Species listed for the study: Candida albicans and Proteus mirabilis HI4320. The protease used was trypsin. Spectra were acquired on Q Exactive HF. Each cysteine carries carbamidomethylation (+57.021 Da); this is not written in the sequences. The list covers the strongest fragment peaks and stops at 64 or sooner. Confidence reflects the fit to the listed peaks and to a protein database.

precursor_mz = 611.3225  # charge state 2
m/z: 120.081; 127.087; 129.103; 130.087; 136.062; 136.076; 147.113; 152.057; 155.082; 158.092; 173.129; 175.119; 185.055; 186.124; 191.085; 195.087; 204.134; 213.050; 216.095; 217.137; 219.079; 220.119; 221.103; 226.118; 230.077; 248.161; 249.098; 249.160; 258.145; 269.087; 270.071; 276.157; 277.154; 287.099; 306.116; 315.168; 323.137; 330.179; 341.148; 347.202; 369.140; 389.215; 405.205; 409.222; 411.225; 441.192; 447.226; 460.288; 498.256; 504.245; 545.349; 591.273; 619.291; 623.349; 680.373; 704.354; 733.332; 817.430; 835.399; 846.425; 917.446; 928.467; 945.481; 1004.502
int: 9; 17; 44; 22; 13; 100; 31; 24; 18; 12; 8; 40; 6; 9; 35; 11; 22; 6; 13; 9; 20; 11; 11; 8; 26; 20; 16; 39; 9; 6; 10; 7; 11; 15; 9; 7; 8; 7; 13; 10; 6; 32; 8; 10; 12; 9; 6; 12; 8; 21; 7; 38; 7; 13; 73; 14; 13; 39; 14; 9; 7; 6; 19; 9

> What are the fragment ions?
y1 +R	175.119
y3 +TA	347.202
y4 +I	460.288
y5 +Y	623.349
y6 +G	680.373
y7 +H	817.430
y7++	409.222
y8 +Q	945.481
b2 +YL	277.154
y1-NH3	158.092
y3-NH3	330.179
y8-NH3	928.467
a2	249.160
imm Y	136.076

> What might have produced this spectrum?
YLQHGYITAR
Estimated confidence: near certain, 99%

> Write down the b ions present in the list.
b2.

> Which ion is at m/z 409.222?
Identity of m/z 409.222: y7++ - the last 7 residues (HGYITAR), charge 2+.

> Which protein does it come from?
Hemolysin transporter protein HpmB (hpmB, P16465, Proteus mirabilis), residues 122 to 131 (other genes whose proteins hold it: 2).

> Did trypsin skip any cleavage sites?
There are none.